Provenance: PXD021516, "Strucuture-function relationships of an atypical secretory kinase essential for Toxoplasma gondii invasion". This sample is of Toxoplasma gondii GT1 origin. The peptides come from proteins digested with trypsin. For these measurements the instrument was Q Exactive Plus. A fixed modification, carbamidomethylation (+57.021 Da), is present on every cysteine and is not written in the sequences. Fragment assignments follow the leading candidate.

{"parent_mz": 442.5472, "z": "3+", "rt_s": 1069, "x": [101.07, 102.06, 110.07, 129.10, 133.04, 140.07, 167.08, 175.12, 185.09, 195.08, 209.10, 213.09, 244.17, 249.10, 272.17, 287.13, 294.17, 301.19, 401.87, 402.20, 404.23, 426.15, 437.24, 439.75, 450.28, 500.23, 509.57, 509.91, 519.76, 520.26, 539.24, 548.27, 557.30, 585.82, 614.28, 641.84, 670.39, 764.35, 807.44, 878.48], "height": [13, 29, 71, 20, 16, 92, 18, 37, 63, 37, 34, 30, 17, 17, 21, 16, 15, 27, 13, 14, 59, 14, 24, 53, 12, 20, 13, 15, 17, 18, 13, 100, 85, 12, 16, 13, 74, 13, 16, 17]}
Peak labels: y2 +PK = 244.17; y3 +G = 301.19; y6 +GAQ = 557.30; y7 +L = 670.39; y8 +H = 807.44; y8(2+) = 404.23; y9 +A = 878.48; y9(2+) = 439.75; y10(2+) +C = 519.76; y11(2+) +G = 548.27; y1-H2O = 129.10; b2-H2O = 213.09; a1 = 102.06; int. AH = 209.10; int. GCAH = 426.15; immonium Q = 101.07; immonium H = 110.07; immonium C(cam) = 133.04; y10(2+) 13C = 520.26
Assignment: ETGCAHLGAQGPK
Confidence: high, 99%
Chemical formula: C54H88N18O19S
Share of listed intensity explained: 59%
Bonds covered: 8 of 12
Protein: RNA recognition motif-containing protein (TGGT1_268200, A0A125YJ74)
Organism: Toxoplasma gondii
Order not shown by the fragments: E1-T2, G8-Q10, P12-K13